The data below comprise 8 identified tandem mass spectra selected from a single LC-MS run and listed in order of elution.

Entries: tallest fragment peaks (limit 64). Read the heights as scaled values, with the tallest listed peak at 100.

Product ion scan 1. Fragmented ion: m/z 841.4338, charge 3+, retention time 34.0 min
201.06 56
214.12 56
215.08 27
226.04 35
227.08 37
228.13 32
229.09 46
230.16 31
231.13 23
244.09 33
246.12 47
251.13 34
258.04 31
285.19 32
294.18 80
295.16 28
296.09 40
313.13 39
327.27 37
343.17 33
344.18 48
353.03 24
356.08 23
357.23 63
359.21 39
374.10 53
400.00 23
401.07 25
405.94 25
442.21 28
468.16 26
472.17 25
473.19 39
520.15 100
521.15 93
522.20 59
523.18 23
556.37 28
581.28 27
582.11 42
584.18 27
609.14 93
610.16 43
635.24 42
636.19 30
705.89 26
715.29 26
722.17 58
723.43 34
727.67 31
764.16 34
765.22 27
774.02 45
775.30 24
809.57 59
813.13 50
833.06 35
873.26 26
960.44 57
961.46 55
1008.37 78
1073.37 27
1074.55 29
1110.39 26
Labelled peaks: 374.10 = y3 +VQK | 214.12 = b3 +AAA | 313.13 = b4 +V | 356.08 = y3-H2O
Proposed peptides:
1. AAAVITETSADSTEVSSKGETLVQK: probable, 90%
Chemical formula: C105H180N28O43; Intensity explained: 7%; Species: Bacillus subtilis

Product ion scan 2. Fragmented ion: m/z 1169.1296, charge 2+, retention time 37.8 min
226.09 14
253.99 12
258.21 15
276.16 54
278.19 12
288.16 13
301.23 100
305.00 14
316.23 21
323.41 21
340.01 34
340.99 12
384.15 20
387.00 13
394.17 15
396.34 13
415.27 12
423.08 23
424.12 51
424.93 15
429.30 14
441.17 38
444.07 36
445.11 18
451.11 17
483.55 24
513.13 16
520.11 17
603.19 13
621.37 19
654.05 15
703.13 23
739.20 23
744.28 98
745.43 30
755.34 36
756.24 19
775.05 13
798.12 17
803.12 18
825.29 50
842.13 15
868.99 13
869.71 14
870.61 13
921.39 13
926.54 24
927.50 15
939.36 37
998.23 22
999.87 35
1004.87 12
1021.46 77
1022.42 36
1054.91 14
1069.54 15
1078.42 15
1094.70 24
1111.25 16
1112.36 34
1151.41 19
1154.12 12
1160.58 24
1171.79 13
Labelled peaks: 301.23 = y3 +PGK | 429.30 = y4 +K | 744.28 = y7 +PAF | 999.87 = y19^2 | 1112.36 = y21^2 +PQ | 340.01 = b3 +NPQ | 441.17 = b4 +T | 998.23 = b9 | 1111.25 = b10 +I | 825.29 = y8-H2O | 423.08 = b4-H2O | 424.12 = b4-NH3 | 739.20 = b7-NH3 | 424.93 = b4-NH3 13C | 745.43 = y7 13C
Proposed peptides:
1. NPQTGEEIEIPASKVPAFKPGK: probable, 90%
Chemical formula: C105H169N27O33; Intensity explained: 38%; Species: Bacillus subtilis

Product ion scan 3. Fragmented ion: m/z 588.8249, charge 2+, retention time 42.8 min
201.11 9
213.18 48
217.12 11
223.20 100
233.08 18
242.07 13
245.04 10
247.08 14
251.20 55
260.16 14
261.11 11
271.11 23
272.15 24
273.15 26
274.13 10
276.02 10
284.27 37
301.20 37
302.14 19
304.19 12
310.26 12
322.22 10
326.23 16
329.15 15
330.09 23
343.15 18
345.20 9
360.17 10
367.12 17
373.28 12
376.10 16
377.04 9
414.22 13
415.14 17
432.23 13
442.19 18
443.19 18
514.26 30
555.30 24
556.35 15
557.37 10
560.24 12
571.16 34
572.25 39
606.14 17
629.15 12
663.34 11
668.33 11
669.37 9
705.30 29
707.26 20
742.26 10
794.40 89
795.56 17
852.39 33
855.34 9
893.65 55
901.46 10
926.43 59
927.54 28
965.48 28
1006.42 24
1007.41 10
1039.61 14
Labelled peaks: 310.26 = y2 +YK | 367.12 = y3 +G | 514.26 = y4 +F | 629.15 = y5 +D | 742.26 = y6 +I | 855.34 = y7 +L | 926.43 = y8 +A | 1039.61 = y9 +I | 251.20 = b2 +HI | 322.22 = b3 +A | 663.34 = b6 +LID | 233.08 = b2-H2O | 304.19 = b3-H2O | 223.20 = a2 | 927.54 = y8 13C
Proposed peptides:
1. HIALIDFGYK: secure, 99%
Chemical formula: C57H85N13O14; Intensity explained: 28%; Species: Bacillus subtilis

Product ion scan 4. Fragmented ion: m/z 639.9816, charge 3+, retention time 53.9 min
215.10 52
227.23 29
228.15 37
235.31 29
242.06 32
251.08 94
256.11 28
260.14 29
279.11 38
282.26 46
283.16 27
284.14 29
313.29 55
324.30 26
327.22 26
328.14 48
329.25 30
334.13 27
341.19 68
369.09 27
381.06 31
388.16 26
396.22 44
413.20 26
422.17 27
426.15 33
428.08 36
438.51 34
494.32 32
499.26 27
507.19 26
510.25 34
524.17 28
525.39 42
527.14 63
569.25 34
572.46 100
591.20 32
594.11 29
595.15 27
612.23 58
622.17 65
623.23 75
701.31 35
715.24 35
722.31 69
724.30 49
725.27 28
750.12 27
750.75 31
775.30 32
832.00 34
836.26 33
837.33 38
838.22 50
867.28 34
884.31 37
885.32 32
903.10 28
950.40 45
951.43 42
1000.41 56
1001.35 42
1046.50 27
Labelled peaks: 260.14 = y2 +LK | 591.20 = y5 +FAI | 1046.50 = y10 | 524.17 = y10^2 | 279.11 = b2 +DY | 426.15 = b3 +F | 612.23 = b5 +EG | 594.11 = b5-H2O | 251.08 = a2 | 388.16 = y7^2 or b6^2 | 572.46 = y11^2 or b10^2 | 775.30 = b6 or y7
Proposed peptides:
1. DYFEGYPPSSPSFAILK: secure, 99%
Chemical formula: C92H128N18O27; Intensity explained: 21%; Species: Bacillus subtilis

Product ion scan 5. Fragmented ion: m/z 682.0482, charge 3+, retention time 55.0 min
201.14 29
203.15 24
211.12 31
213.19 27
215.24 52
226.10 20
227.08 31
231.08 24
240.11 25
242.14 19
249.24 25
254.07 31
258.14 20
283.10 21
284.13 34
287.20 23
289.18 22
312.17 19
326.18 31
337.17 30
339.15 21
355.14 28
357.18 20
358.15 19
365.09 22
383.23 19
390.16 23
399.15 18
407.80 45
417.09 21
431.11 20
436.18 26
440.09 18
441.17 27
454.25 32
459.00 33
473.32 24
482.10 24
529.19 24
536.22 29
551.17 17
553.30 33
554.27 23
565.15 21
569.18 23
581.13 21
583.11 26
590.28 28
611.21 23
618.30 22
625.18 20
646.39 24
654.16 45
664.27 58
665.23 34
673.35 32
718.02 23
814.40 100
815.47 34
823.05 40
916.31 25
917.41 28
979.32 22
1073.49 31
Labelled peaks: 390.16 = y3 +SKR | 618.30 = y5 +LD | 814.40 = y7 +PV | 407.80 = y7^2 | 1073.49 = y9 +C[+57.0215]V | 718.02 = y12^2 +FTI | 823.05 = y14^2 +PI | 215.24 = b2 +IT | 664.27 = b12^2 | 254.07 = b3-H2O | 383.23 = b4-NH3 | 815.47 = y7 13C
Proposed peptides:
1. ITGQPIFTIC[+57.0215]VPVLDSKR: probable, 90%
Chemical formula: C92H154N24O26S; Intensity explained: 27%; Species: Bacillus subtilis

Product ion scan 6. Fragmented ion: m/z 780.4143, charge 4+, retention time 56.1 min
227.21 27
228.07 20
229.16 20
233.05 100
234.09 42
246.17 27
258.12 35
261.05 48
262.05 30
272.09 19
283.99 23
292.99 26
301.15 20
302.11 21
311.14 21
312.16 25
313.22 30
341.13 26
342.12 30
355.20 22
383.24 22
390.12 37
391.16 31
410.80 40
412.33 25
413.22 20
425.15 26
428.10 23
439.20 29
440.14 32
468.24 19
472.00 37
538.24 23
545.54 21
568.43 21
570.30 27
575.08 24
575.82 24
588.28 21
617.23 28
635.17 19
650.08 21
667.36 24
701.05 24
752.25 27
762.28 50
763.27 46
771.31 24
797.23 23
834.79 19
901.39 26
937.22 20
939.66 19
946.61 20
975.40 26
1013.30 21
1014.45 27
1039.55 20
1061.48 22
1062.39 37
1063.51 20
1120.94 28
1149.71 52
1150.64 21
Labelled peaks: 312.16 = y2 +HR | 939.66 = y9 | 1149.71 = y11 +PI | 946.61 = y17^2 | 355.20 = b3 +RVV | 468.24 = b4 +I | 472.00 = b10^2 | 538.24 = b5-NH3 | 1150.64 = y11 13C
Proposed peptides:
1. RVVISGGGDTAVDWANELEPIAASVTVVHR: probable, 90%
Chemical formula: C136H220N40O44; Intensity explained: 13%; Species: Bacillus subtilis

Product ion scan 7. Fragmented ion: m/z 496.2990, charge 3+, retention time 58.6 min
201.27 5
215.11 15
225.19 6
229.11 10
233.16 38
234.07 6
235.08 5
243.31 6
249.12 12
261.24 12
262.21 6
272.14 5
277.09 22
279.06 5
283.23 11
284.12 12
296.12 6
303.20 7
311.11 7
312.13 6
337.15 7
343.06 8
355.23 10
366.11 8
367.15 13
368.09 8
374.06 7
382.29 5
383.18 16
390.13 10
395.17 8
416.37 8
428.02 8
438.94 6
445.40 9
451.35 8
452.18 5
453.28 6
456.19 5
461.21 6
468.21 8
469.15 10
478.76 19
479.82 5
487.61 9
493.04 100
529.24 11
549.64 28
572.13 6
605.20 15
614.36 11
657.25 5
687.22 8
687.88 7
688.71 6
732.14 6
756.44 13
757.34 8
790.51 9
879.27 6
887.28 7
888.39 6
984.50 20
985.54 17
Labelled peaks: 303.20 = y2 +KR | 416.37 = y3 +L | 529.24 = y4 +L | 756.44 = y6 +NL | 984.50 = y8 +PM | 493.04 = y8^2 | 549.64 = y9^2 +L | 614.36 = y10^2 +E | 261.24 = b2 +IF | 390.13 = b3 +E | 366.11 = b6^2 +LPM | 233.16 = a2 | 757.34 = y6 13C
Proposed peptides:
1. IFELPMNLLLKR: secure, 99%
Chemical formula: C70H119N17O16S; Intensity explained: 39%; Species: Bacillus subtilis

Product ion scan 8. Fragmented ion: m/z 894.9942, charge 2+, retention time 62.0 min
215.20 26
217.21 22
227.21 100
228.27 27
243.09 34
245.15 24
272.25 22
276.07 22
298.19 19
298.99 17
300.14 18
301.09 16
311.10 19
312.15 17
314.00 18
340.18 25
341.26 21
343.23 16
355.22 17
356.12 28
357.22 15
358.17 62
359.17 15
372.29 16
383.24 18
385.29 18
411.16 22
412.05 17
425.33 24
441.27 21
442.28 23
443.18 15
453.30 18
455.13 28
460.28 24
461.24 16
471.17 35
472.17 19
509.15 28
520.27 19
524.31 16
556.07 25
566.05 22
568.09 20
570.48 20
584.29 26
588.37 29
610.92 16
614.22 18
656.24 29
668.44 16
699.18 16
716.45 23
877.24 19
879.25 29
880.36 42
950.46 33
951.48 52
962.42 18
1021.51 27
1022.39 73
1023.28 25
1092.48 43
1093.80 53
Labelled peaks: 276.07 = y2 +EK | 460.28 = y4 +AL | 588.37 = y5 +Q | 716.45 = y6 +Q | 879.25 = y7 +Y | 950.46 = y8 +A | 1021.51 = y9 +A | 1092.48 = y10 +A | 227.21 = b2 +IL | 340.18 = b3 +L | 584.29 = b5 +ED | 442.28 = y4-H2O | 441.27 = a4
Proposed peptides:
1. ILLEDLAAAYQQALEK: secure, 99%
Chemical formula: C81H133N19O26; Intensity explained: 26%; Species: Bacillus subtilis

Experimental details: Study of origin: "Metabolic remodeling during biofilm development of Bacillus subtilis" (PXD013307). The sample under study is from Bacillus subtilis subsp. subtilis NCIB 3610 = ATCC 6051 = DSM 10. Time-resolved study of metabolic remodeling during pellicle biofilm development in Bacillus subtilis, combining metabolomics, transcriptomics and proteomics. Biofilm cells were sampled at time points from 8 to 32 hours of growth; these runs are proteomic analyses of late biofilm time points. The sample: strain: NCIB 3610; material: pellicle biofilm cells; time: 32 h. Protease for the digest: trypsin. The peptide ions were fragmented by HCD. MS2 resolution: low (0.5 m/z tolerance).